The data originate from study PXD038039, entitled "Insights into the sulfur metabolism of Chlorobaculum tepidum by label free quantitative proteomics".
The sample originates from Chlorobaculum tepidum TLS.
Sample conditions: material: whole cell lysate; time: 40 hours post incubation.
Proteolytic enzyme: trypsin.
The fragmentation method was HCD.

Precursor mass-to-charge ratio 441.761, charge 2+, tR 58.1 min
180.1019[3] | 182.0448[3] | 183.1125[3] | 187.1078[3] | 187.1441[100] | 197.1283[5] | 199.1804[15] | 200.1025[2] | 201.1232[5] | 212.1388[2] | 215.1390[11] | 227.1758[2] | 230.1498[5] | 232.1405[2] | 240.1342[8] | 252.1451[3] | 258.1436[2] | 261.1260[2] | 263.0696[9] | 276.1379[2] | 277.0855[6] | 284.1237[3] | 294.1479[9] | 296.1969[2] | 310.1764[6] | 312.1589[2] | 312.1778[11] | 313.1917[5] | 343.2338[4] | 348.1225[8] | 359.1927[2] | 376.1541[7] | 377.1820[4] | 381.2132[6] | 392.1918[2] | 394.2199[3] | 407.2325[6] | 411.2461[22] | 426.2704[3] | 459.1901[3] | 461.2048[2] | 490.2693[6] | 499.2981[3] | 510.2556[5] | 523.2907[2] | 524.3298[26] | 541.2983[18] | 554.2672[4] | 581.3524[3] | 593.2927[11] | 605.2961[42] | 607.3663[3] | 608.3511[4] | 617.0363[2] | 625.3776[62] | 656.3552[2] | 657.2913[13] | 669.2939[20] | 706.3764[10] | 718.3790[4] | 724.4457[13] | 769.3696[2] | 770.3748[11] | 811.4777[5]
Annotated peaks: 312.1778 is y2 +HR; 411.2461 is y3 +V; 524.3298 is y4 +L; 625.3776 is y5 +T; 313.1917 is y5^2; 724.4457 is y6 +V; 811.4777 is y7 +S; 258.1436 is b3 +ASV; 359.1927 is b4 +T; 394.2199 is y3-NH3; 607.3663 is y5-H2O; 608.3511 is y5-NH3; 240.1342 is b3-H2O; 230.1498 is a3
Peptide candidates:
1. ASVTLVHR (0.99)
Modified residues: none
Molecular formula: C38H67N13O11
Matched intensity: 30%
Backbone bonds with an ion: 6 of 7
Protein match: Ferredoxin--NADP reductase (CT1512, Q8KCB2)
Position in protein: 187-194
Species: Chlorobaculum tepidum
Observed mass: 881.507 Da
Termini: one end was not made by the enzyme
Residues the ladder does not order: H7-R8